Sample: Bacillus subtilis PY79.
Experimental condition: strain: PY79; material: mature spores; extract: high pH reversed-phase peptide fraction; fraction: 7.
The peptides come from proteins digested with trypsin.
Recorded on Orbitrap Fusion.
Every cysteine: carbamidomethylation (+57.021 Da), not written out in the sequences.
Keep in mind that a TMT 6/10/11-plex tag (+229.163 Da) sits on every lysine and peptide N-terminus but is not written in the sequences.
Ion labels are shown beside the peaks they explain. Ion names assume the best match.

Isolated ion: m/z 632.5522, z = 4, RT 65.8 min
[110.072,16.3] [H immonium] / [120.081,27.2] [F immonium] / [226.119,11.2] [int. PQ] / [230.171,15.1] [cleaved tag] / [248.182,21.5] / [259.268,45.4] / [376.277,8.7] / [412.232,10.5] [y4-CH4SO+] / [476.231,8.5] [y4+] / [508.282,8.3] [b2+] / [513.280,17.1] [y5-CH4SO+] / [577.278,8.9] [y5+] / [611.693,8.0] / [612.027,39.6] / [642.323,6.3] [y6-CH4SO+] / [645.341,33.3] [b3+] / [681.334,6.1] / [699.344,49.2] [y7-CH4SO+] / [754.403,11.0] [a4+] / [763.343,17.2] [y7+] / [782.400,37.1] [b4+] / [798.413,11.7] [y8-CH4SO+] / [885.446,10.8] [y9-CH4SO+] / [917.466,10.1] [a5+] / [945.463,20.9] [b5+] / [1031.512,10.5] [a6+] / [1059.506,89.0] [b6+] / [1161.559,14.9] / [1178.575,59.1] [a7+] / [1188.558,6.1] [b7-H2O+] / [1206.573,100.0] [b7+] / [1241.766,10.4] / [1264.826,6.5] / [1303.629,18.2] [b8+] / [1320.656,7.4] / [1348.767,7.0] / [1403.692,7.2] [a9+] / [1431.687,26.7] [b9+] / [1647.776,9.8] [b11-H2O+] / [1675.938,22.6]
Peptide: FMHHYNFPQFSVGETGPM(+15.99)R
Posterior probability: 99%
Could also be: none in contention
Intensity explained: 77%; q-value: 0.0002; Source protein: Polyribonucleotide nucleotidyltransferase (pnp, P50849); Organism: Bacillus subtilis; Residues the ladder does not order: F1-M2, F10-V12, G13-E14, G16-R19